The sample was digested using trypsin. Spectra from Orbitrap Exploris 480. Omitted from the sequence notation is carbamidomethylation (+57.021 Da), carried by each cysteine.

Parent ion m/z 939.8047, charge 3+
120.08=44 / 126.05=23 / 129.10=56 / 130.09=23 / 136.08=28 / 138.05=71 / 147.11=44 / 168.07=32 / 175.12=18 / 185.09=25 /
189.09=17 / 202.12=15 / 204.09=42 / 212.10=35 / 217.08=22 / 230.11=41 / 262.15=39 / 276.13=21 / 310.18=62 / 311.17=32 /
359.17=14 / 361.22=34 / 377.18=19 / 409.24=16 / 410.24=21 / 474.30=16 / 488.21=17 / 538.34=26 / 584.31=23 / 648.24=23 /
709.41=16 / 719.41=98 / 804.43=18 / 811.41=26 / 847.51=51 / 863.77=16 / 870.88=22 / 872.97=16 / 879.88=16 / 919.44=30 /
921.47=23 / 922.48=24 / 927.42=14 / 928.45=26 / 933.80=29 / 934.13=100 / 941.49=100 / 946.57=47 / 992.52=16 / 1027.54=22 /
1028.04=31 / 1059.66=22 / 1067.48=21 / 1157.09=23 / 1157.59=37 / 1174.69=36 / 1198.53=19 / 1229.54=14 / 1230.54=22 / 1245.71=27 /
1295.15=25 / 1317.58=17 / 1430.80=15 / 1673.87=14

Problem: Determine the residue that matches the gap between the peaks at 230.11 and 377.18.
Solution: Spacing 147.07 -> phenylalanine (F), residue mass 147.07.

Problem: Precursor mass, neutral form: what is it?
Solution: 2816.392 Da; that is (m/z − 1.00728) times 3.

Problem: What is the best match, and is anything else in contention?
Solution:
#1 QTFQCVATHAAGN(deam)GQADIVKPNVVYK 0.90

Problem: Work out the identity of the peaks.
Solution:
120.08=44 imm F / 126.05=23 n/a / 129.10=56 y1-H2O / 130.09=23 y1-NH3 / 136.08=28 imm Y / 138.05=71 n/a / 147.11=44 y1 / 168.07=32 n/a / 175.12=18 n/a / 185.09=25 n/a /
189.09=17 n/a / 202.12=15 a2 / 204.09=42 n/a / 212.10=35 b2-H2O / 217.08=22 n/a / 230.11=41 b2 / 262.15=39 n/a / 276.13=21 int. FQ / 310.18=62 y2 / 311.17=32 int. PNV /
359.17=14 b3-H2O / 361.22=34 n/a / 377.18=19 b3 / 409.24=16 y3 / 410.24=21 int. PNVV / 474.30=16 n/a / 488.21=17 b4-NH3 / 538.34=26 n/a / 584.31=23 n/a / 648.24=23 b5-NH3 /
709.41=16 n/a / 719.41=98 y6 / 804.43=18 n/a / 811.41=26 n/a / 847.51=51 y7 / 863.77=16 n/a / 870.88=22 b17-H2O(2+) / 872.97=16 y17(2+) / 879.88=16 b17(2+) / 919.44=30 n/a /
921.47=23 n/a / 922.48=24 n/a / 927.42=14 b18-H2O(2+) / 928.45=26 n/a / 933.80=29 precursor-H2O(3+) / 934.13=100 precursor-NH3(3+) / 941.49=100 y18(2+) / 946.57=47 y8 / 992.52=16 n/a / 1027.54=22 y20(2+) /
1028.04=31 y20(2+) M+1 / 1059.66=22 y9 / 1067.48=21 n/a / 1157.09=23 y22(2+) / 1157.59=37 y22(2+) M+1 / 1174.69=36 y10 / 1198.53=19 b11-NH3 / 1229.54=14 n/a / 1230.54=22 n/a / 1245.71=27 y11 /
1295.15=25 n/a / 1317.58=17 n/a / 1430.80=15 y13 / 1673.87=14 y16

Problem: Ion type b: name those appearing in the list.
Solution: b2, b3 and b17.

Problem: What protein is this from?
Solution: Ig-like domain-containing protein (A0A8C4IS96), residues 208 to 233.

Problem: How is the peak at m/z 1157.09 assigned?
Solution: The ion y22(2+) gives the peak at m/z 1157.09; it corresponds to the last 22 residues (CVATHAAGNGQADIVKPNVVYK), charge 2+.

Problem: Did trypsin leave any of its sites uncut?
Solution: Missed cleavages: none.